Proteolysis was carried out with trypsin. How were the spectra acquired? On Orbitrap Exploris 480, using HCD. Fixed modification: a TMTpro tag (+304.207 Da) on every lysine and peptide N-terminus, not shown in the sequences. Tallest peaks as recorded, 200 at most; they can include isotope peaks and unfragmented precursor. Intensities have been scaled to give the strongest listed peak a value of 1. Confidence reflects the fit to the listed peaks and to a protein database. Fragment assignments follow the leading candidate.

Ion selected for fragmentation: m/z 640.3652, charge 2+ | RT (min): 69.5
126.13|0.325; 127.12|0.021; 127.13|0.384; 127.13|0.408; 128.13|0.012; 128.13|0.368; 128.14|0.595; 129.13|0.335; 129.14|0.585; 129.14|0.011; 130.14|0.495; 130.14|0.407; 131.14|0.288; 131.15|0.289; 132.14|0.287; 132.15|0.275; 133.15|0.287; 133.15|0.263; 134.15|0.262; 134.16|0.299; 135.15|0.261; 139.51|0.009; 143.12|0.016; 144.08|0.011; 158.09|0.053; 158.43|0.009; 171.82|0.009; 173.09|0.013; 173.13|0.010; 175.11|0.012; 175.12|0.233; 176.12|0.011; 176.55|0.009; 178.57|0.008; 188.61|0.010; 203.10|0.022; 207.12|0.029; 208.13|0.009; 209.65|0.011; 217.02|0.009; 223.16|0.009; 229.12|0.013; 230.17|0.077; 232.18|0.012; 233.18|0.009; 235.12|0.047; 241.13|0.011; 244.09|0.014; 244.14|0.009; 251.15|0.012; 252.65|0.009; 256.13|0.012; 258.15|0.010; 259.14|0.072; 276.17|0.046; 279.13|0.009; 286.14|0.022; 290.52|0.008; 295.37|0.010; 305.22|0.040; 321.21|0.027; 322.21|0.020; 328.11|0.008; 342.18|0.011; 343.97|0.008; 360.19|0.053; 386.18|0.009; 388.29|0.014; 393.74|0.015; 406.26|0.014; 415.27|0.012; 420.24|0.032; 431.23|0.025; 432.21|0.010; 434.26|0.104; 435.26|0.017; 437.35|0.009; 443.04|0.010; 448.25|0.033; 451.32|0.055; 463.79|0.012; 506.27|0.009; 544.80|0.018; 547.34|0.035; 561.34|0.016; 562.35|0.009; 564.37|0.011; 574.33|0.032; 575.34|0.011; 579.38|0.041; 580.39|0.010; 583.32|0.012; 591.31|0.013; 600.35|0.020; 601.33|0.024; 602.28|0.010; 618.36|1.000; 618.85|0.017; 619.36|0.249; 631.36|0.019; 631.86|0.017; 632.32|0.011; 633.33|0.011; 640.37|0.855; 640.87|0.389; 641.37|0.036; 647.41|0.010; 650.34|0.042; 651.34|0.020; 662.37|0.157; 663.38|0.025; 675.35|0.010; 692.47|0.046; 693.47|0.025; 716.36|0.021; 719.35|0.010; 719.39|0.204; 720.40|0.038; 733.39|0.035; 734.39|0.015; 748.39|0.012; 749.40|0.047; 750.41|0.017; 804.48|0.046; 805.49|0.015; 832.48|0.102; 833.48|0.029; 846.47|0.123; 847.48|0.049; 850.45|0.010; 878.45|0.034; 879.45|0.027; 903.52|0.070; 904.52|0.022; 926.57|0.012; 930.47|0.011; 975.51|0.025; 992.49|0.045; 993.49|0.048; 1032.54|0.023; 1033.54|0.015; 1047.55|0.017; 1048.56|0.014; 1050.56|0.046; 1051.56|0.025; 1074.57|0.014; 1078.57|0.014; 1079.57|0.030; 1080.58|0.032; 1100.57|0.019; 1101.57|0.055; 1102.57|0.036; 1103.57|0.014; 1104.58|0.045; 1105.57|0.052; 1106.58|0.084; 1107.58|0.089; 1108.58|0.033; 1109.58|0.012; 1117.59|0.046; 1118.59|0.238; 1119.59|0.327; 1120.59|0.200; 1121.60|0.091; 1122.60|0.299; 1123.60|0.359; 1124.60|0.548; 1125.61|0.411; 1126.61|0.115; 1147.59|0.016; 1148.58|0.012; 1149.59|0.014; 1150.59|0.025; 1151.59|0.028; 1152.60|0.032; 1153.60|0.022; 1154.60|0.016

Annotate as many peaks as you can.
y1 +R 175.12
y2 +T 276.17
y4 +AT 448.25
y5 +I 561.34
y6 +G 618.36
y7 +D 733.39
y8 +I 846.47
b1 +E 434.26
b2 +I 547.34
b3 +D 662.37
b4 +G 719.39
b5 +I 832.48
b6 +A 903.52
y1-NH3 158.09
y2-NH3 259.14
y3-NH3 360.19
y4-NH3 431.23
y6-H2O 600.35
y6-NH3 601.33
y7-NH3 716.36
a1 406.26
a5 804.48
precursor-H2O^2+ 631.36
precursor^2+ 640.37
AT internal 173.09
TT internal 203.10
ID internal 229.12
IDG internal 286.14
whole tag 305.22
tag reporter 126.13
tag reporter 127.12
tag reporter 127.13
tag reporter 127.13
tag reporter 128.13
tag reporter 128.13
tag reporter 128.14
tag reporter 129.13
tag reporter 129.14
tag reporter 129.14
tag reporter 130.14
tag reporter 130.14
tag reporter 131.14
tag reporter 131.15
tag reporter 132.14
tag reporter 132.15
tag reporter 133.15
tag reporter 133.15
tag reporter 134.15
tag reporter 134.16
tag reporter 135.15
y1 isotope 176.12
b1 isotope 435.26
y6 isotope 619.36
precursor-H2O^2+ isotope 631.86
precursor^2+ isotope 640.87
precursor^2+ 2nd isotope 641.37
b3 isotope 663.38
b4 isotope 720.40
y7 isotope 734.39
a5 isotope 805.49
b5 isotope 833.48
y8 isotope 847.48
b6 isotope 904.52

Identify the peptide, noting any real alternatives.
EIDGIATTR
Certainty: very high